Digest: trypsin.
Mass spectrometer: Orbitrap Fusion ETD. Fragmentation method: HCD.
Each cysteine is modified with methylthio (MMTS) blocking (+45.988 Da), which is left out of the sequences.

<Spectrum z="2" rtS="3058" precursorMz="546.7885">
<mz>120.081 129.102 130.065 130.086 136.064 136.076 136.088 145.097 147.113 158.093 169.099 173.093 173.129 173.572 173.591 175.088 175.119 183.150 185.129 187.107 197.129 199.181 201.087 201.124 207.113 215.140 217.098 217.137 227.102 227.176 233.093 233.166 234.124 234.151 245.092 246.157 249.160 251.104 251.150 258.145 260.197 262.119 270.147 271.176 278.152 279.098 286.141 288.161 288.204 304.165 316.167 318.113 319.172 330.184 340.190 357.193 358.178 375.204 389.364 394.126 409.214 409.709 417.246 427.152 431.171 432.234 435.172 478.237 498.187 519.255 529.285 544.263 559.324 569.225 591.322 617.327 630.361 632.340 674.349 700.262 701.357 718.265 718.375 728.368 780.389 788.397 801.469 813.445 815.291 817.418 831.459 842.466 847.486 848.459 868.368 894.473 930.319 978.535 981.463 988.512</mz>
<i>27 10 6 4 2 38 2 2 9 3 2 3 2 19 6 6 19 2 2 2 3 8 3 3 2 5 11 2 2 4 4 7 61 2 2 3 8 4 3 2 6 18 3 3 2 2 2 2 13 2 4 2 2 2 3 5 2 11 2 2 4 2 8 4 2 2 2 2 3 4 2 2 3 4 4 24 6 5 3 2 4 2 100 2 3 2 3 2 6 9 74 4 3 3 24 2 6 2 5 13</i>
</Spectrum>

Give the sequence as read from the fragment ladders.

The precursor ion (m/z 546.7885, charge 2+) has a neutral mass of 1091.562 Da.

Take water plus a proton (19.018) as the start and read the y series from the C-terminus:
y1 175.119: +156.101 = R
y2 288.204: +113.085 = L/I
y3 417.246: +129.042 = E
y5 617.327: +200.081 = a gap, perhaps A + E
y6 718.375: +101.048 = T
y7 831.459: +113.084 = L/I
y8 978.535: +147.076 = F
What is left from the last y ion to MH+: 114.03 = N

b ladder from the N-terminus, baseline proton = 1.007:
b2 262.119: +261.112 = a gap, perhaps F + N
b3 375.204: +113.085 = L/I

These singly charged ions give only part of the sequence: NFLT(200.081 Da)ELR. L stands for leucine or isoleucine, which have the same mass.

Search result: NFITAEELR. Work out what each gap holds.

200.081 = AE (calculated 200.080)
The peptide's calculated mass is 1091.561 Da.

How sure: almost certain
Fragment assignments:
175.119 → y1+
288.204 → y2+
417.246 → y3+
617.327 → y5+
718.375 → y6+
831.459 → y7+
978.535 → y8+
262.119 → b2+
375.204 → b3+
158.093 → y1-NH3+
271.176 → y2-NH3+
813.445 → y7-H2O+
245.092 → b2-NH3+
357.193 → b3-H2O+
358.178 → b3-NH3+
234.124 → a2+
145.097 → int(TA-CO)
173.093 → int(TA)
197.129 → int(IT-H2O)
201.087 → int(AE)
215.140 → int(IT)
120.081 → F immonium
Likely also present: YDDMAACMK, 2+, precursor 547.19. Ions: y1+ 147.113, y2+ 278.152, b2+ 279.098, b3+ 394.126, y3+ 427.152, y4+ 498.187, y5+ 569.225, y7+ 815.291, y8+ 930.319